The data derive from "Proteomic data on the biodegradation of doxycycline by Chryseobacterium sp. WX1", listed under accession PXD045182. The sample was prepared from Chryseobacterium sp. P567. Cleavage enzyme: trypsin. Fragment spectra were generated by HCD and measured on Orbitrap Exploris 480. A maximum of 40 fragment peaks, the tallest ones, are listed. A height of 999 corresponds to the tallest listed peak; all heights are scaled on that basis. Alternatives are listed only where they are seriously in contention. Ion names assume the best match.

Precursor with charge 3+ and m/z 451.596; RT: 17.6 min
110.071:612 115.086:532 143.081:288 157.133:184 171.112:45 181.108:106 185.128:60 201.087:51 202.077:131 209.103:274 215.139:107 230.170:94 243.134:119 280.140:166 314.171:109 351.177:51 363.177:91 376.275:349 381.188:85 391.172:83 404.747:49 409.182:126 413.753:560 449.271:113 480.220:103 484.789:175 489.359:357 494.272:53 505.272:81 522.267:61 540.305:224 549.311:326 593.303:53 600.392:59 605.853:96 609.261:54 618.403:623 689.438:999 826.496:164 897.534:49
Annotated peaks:
ion	m/z
y1	376.275
y2	489.359
y3	618.403
y4	689.438
y5	826.496
y5++	413.753
y6	897.534
y6++	449.271
y7++	484.789
y8++	549.311
y9++	605.853
b2	143.081
y3-H2O	600.392
y5-H2O++	404.747
y8-H2O++	540.305
a2	115.086
internal AI-CO	157.133
internal AH-CO	181.108
internal AI	185.128
internal EA	201.087
internal AH	209.103
internal IE-CO	215.139
internal IE	243.134
internal AAH	280.140
internal AIE	314.171
internal AAHA	351.177
internal EAAH	409.182
imm. H	110.071
intact tag	230.170
Likeliest peptide: AAIEAAHAELK[TMT6plex]
Estimated probability: 0.99
Molecular formula: C57[13C]4H102N15[15N]O18
Monoisotopic mass: 1351.7663 Da
Share of listed intensity explained: 89%
Backbone bonds with an ion: 9 of 10
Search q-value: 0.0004
Order not fixed by the main ion series: none